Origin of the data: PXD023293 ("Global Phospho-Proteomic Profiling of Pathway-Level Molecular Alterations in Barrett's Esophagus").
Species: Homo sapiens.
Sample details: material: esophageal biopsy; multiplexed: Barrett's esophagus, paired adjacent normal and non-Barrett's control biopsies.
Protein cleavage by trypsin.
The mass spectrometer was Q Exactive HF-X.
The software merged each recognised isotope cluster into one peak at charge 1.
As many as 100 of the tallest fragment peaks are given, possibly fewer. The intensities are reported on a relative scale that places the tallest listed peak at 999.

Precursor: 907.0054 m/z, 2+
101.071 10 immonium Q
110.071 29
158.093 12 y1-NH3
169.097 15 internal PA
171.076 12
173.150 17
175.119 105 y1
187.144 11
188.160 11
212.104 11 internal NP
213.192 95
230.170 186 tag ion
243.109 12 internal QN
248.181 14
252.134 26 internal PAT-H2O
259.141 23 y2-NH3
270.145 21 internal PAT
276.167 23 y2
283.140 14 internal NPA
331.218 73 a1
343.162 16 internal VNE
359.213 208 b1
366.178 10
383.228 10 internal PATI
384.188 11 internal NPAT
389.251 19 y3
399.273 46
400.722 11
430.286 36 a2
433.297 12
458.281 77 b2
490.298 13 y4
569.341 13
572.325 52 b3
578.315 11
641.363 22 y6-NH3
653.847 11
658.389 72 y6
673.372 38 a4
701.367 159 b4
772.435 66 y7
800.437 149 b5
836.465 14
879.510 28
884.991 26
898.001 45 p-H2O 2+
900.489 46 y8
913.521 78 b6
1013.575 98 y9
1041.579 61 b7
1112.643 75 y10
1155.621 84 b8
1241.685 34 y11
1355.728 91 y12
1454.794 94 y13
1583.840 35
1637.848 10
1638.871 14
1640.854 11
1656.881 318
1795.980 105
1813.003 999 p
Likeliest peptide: (+229.16)-EVNEVIQNPATITR, probability 99%
Mods: a TMT 6/10/11-plex tag on the N-terminus
Formula: C75[13C]4H134N21[15N]O26
Explained intensity: 79%
Bond coverage: 12 of 13
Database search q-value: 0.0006
Source protein: E3 ubiquitin-protein ligase ARIH1 (ARIH1, Q9Y4X5)
Protein's organism: Homo sapiens
Measured neutral mass: 1811.996 Da
Residues whose order the peaks leave open: P9-A10